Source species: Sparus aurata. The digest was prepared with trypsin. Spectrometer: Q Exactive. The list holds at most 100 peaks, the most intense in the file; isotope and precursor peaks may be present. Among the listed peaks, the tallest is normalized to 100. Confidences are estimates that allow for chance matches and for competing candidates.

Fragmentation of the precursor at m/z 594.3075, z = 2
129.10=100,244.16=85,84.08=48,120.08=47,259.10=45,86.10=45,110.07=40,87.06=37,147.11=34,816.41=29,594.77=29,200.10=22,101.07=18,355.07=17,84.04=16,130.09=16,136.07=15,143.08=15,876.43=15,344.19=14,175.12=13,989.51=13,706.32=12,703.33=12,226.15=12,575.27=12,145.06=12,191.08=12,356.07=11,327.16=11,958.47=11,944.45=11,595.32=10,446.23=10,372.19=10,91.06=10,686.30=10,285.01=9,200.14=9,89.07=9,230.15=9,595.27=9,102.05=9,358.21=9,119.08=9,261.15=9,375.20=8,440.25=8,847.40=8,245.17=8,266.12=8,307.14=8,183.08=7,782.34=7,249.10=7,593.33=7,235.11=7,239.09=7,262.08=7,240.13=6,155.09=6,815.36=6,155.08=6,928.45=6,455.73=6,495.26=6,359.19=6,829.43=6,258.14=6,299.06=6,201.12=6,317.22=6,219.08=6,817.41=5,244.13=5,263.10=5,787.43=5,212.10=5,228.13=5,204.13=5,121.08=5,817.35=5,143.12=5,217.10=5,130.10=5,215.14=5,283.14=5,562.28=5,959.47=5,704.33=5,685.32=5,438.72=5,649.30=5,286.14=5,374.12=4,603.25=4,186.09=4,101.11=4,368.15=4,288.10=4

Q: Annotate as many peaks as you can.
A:
- Imm-E-H2O, 84.04
- Imm-K-NH3, 84.08
- Imm-L/I, 86.10
- Imm-N, 87.06
- Imm-Q, 101.07
- Imm-K, 101.11
- Imm-E, 102.05
- y_1-H2O+, 129.10
- y_1-NH3+, 130.09
- y_1-H2O+ iso1, 130.10
- b_2+, 145.06
- y_1+, 147.11
- y_2-NH3+, 244.13
- b_3+, 259.10
- y_2+, 261.15
- a_4+, 344.19
- b_4+, 372.19
- y_3+, 375.20
- y_4+, 446.23
- y_5+, 575.27
- y_6-H2O+, 685.32
- y_6-NH3+, 686.30
- y_6+, 703.33
- y_6+ iso1, 704.33
- y_7+, 816.41
- y_7+ iso1, 817.41

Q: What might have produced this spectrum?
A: SGNILQEANNK (90%)

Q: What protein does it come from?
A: Coronin (CORO2A, A0A671WN44), residues 223 to 233.